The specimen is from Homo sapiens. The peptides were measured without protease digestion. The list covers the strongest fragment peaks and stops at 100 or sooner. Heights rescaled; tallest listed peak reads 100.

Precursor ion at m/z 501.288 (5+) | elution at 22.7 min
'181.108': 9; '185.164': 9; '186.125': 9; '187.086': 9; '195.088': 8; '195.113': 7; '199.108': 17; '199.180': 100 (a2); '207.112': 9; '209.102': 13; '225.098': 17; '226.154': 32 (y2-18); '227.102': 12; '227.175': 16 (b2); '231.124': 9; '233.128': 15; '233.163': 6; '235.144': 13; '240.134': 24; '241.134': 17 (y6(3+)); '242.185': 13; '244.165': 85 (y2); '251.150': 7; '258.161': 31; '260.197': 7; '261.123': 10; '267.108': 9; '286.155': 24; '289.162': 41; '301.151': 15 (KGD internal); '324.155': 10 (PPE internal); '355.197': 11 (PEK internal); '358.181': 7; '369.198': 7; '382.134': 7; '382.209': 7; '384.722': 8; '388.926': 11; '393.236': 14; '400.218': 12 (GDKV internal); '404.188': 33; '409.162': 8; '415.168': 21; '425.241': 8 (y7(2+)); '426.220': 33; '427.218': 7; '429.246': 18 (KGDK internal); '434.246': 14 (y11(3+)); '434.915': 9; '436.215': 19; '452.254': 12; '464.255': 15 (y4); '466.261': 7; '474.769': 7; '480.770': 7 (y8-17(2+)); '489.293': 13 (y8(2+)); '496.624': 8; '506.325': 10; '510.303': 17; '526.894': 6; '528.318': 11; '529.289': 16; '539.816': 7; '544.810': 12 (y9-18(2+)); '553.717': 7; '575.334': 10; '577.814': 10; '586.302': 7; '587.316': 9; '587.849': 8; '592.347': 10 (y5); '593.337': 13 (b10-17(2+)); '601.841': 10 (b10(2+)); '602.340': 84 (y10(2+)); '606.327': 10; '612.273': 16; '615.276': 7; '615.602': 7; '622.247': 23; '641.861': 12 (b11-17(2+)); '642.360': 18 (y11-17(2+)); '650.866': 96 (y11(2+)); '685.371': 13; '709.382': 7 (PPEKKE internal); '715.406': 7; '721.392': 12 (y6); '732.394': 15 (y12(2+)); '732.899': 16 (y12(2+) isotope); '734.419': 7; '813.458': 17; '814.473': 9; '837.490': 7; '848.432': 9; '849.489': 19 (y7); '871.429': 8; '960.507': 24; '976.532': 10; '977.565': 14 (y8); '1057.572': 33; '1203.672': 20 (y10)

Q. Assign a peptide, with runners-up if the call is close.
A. LIKGDKVWVYPPEKKEKGYPK (near certain)

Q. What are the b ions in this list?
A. b2 and b10.

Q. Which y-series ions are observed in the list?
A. y2, y4, y5, y6, y7, y8, y10, y11 and y12.

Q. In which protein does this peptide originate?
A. Hemopexin (HPX, P02790), residues 110 to 130.